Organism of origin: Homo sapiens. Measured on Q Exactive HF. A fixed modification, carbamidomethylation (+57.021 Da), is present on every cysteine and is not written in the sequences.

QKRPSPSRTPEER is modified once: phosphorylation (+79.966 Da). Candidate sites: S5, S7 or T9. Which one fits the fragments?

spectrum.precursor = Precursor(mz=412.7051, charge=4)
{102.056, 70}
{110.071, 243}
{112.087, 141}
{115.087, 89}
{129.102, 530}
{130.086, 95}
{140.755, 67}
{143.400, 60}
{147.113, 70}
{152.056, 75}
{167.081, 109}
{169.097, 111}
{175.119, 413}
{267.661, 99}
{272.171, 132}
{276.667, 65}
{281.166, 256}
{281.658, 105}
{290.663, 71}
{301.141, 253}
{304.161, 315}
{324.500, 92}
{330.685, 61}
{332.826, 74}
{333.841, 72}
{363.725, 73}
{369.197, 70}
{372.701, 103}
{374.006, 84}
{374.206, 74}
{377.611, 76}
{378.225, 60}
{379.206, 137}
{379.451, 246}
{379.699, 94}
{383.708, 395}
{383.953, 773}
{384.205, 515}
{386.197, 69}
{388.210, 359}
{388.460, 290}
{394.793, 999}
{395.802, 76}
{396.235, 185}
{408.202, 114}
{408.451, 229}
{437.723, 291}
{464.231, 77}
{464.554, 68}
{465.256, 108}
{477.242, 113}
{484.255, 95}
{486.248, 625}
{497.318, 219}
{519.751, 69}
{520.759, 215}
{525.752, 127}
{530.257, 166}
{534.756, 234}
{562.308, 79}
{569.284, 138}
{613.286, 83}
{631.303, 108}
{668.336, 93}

y8^3 at 324.500, y7^2 at 437.723 and y8^2 at 486.248 will fit S5 but will not fit S7. S5 fits y7^2 at 437.723, y8^2 at 486.248 and y5 at 631.303; the alternative, T9, fails to. So it is S5: QKRPS(ph)PSRTPEER.

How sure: 0.90
Lower-ranked matches: QKRPSPSRT(ph)PEER (0.05)
Fragment assignments under the best match:
102.056  imm. E
112.087  imm. R-17
175.119  y1
304.161  y2
324.500  y8^3
388.210  prec-98^4
388.460  prec-98^4 M+1
396.235  b3-17
408.202  prec-18^4
408.451  prec-17^4
437.723  y7^2
464.554  y11^3
477.242  y8-18^2
484.255  int(RTPE)
486.248  y8^2
520.759  y9-98^2
530.257  y4
569.284  y10-98^2
613.286  y5-18
631.303  y5
668.336  int(PSRTPE)